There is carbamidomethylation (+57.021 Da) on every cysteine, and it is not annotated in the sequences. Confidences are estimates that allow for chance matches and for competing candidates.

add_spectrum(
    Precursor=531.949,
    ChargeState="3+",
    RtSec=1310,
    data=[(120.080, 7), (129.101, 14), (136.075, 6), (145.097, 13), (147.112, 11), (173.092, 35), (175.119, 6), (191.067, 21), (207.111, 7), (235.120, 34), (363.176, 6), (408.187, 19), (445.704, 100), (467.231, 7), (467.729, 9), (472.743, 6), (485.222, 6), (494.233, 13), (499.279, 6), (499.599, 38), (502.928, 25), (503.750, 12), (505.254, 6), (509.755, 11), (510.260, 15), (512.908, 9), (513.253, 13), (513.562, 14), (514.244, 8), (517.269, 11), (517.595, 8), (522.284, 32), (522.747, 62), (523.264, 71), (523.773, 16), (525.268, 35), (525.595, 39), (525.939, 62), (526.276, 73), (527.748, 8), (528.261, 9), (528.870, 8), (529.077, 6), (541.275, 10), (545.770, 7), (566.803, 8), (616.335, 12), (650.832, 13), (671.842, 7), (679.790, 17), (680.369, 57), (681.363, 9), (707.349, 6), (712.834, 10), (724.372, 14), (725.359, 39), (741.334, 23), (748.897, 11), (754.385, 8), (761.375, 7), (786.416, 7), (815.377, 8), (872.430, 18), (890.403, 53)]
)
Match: PHQVSRCPQPLFK (high)
Modifications: only the fixed ones; Chemical formula: C71H112N22O18S; Theoretical neutral mass: 1592.8246 Da; Intensity explained: 31%; Bond coverage: 7 of 12; Neutral mass: 1592.825 Da; Stretches of unproven order: S5-Q9, P10-L11
Explained peaks: 147.112 [y1]; 566.803 [y9²⁺]; 616.335 [y10²⁺]; 680.369 [y11²⁺]; 748.897 [y12²⁺]; 499.599 [y12³⁺]; 235.120 [b2]; 363.176 [b3]; 545.770 [b9²⁺]; 650.832 [b11²⁺]; 724.372 [b12²⁺]; 129.101 [y1-H2O]; 872.430 [y7-NH3]; 671.842 [y11-NH3²⁺]; 525.939 [p-H2O³⁺]; 526.276 [p-NH3³⁺]; 120.080 [F immonium]

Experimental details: Note that fragmentation was by HCD. Sample: chemically synthesised peptides.